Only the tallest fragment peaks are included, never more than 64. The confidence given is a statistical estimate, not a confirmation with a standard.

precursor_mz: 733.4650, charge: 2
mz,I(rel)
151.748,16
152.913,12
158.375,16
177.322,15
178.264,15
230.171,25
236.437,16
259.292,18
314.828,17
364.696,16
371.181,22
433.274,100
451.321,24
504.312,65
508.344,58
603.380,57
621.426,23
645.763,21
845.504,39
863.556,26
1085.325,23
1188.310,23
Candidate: (+304.21)-QAVELLGK(+304.21) [0.99]
PTMs: a TMTpro tag on the N-terminus and a TMTpro tag on K8
Monoisotopic mass: 1464.9161 Da
Share of listed intensity explained: 61%
Cleavages seen: 6 of 7
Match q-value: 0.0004
From protein: Gamma-soluble NSF attachment protein (Napg, Q9CWZ7)
Position in protein: 152-159
Observed mass: 1464.915 Da
Order taken from the database: E4-L5
Annotation: b1 (433.274), y1 (451.321), b2 (504.312), y2 (508.344), b3 (603.380), y3 (621.426), b5 (845.504), y5 (863.556)

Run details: Organism of origin: Mus musculus. The study asks whether chronic fluoxetine treatment in young adulthood changes the synaptic proteome of the cerebral cortex in the Ts65Dn Down syndrome mouse model compared with euploid littermates. Male trisomic and euploid mice received fluoxetine or water from 28 to 88 days of age (4 per group), and synaptic fractions were compared by multiplexed quantitative proteomics. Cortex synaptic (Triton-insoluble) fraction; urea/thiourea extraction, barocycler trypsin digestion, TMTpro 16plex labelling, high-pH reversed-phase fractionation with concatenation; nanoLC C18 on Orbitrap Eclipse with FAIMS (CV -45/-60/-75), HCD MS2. Cleaved with trypsin.